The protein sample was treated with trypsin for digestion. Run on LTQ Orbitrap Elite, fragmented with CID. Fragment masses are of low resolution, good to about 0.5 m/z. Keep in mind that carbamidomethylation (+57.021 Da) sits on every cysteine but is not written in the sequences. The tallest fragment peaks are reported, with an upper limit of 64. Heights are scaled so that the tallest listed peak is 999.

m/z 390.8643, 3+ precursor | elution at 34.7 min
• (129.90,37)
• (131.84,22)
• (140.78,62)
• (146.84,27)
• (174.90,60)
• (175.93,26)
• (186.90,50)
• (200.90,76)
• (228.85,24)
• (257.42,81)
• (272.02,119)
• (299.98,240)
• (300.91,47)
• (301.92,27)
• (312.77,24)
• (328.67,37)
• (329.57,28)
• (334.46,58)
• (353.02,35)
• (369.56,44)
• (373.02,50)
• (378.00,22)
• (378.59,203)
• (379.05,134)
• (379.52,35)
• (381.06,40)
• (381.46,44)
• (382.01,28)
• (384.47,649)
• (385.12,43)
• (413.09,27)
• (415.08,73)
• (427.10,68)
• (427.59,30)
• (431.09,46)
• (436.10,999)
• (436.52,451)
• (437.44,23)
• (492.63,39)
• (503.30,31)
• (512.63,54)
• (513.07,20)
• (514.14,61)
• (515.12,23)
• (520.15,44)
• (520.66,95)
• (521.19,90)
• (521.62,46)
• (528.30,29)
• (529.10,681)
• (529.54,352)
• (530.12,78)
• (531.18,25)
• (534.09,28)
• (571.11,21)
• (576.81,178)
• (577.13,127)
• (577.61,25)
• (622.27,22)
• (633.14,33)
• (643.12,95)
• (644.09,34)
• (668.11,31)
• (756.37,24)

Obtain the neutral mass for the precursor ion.
The m/z less the proton mass (1.00728), all multiplied by 3, is 1169.571 Da.

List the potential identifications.
1. LWDIETHEK (prob. 99%)

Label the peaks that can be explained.
257.42 y4++ | 272.02 a2 | 299.98 b2 | 378.59 y6++ | 413.09 y3 | 415.08 b3 | 436.10 y7++ | 514.14 y4 | 515.12 y4 13C | 520.66 y8-NH3++ or y8-H2O++ | 528.30 b4 | 529.10 y8++ | 643.12 y5 | 644.09 y5 13C | 756.37 y6

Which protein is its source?
Phosphoribosylaminoimidazole-succinocarboxamide synthase (purC, A0A7W9ZWP9, Rhizobium leguminosarum), residues 204 to 212.